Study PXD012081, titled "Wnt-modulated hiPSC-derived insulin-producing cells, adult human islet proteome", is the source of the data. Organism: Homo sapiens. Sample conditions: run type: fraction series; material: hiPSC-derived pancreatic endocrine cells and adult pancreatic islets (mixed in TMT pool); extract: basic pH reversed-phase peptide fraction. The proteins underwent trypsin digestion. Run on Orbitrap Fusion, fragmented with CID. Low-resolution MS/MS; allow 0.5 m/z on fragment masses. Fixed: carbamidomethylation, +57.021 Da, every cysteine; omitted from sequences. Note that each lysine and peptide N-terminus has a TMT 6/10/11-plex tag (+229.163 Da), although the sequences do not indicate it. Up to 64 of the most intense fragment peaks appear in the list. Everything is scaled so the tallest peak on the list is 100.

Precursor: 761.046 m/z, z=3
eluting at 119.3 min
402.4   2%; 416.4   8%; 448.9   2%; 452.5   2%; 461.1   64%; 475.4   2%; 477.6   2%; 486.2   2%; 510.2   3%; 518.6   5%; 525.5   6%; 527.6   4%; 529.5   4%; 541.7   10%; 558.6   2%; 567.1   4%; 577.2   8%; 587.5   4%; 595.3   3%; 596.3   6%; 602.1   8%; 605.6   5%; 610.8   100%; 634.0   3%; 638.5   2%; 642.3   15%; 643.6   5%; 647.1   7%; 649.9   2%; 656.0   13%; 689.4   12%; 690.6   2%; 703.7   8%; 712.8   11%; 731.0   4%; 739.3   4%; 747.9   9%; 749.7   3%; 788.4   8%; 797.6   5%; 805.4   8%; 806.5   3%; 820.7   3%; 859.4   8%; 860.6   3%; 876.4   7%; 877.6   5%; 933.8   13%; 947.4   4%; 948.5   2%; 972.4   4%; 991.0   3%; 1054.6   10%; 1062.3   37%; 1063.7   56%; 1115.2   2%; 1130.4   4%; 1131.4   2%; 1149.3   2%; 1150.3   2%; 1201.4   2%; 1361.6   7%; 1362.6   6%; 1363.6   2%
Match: ADLLYAADSPDFCAPNRR (0.99)
Molecular formula: C96[13C]4H154N27[15N]O31S
Monoisotopic mass: 2280.1160 Da
Bonds covered: 8 of 17
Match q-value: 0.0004
Source protein: Protein Wnt-6 (WNT6, Q9Y6F9)
Protein positions: 282-299
Species: Homo sapiens
Precursor neutral mass: 2280.116 Da
Residues whose order the peaks leave open: S9-D11, F12-R18
Peak labels:
b2	416.4
y7++	461.1
b4	642.3
y12++	703.7
b5	805.4
b5 isotope	806.5
b6-NH3	859.4
b6	876.4
b6 isotope	877.6
y16++	933.8
b7	947.4
b7 isotope	948.5
y17++	991.0
b8	1062.3
b11	1361.6
b11 isotope	1362.6